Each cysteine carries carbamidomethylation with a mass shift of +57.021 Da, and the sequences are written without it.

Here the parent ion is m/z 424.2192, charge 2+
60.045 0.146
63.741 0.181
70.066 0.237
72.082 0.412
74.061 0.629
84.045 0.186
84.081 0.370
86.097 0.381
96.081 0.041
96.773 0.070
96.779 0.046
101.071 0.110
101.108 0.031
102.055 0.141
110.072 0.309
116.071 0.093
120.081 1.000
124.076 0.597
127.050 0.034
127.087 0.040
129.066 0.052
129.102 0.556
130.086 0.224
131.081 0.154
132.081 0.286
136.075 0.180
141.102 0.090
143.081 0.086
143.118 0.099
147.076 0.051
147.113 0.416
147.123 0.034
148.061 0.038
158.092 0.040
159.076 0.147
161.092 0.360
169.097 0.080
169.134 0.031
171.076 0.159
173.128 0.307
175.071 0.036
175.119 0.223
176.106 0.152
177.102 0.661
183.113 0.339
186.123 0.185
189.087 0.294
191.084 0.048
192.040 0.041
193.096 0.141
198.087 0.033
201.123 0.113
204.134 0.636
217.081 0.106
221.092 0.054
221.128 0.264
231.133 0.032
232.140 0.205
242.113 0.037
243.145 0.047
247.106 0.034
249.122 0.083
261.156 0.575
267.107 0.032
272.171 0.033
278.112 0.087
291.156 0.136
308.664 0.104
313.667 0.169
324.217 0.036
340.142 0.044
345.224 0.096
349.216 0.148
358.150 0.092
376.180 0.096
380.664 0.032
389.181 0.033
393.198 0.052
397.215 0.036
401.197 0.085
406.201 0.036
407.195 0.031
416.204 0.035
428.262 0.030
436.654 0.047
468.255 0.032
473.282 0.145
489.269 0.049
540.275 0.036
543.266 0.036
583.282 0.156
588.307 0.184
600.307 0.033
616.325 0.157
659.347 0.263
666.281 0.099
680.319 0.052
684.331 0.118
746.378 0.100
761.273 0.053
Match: TSADQLGR (99%)
Mods: none
Formula: C33H58N12O14
Intensity explained: 23%
Bond coverage: 7 of 7
Neutral mass: 846.424 Da
Peak assignments: y1 +R at 175.119, y2 +G at 232.140, y3 +L at 345.224, y4 +Q at 473.282, y5 +D at 588.307, y6 +A at 659.347, y7 +S at 746.378, b2 +TS at 189.087, y1-NH3 at 158.092, b2-H2O at 171.076, b3-H2O at 242.113, a1 at 74.061, a2 at 161.092, S immonium at 60.045, Q-NH3 immonium at 84.045, L/I immonium at 86.097, Q immonium at 101.071

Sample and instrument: The sample: organism: Synechococcus; treatment: cyanophage infection. For digestion, trypsin was used. Peptides were fragmented with HCD and the spectra were recorded on Q Exactive.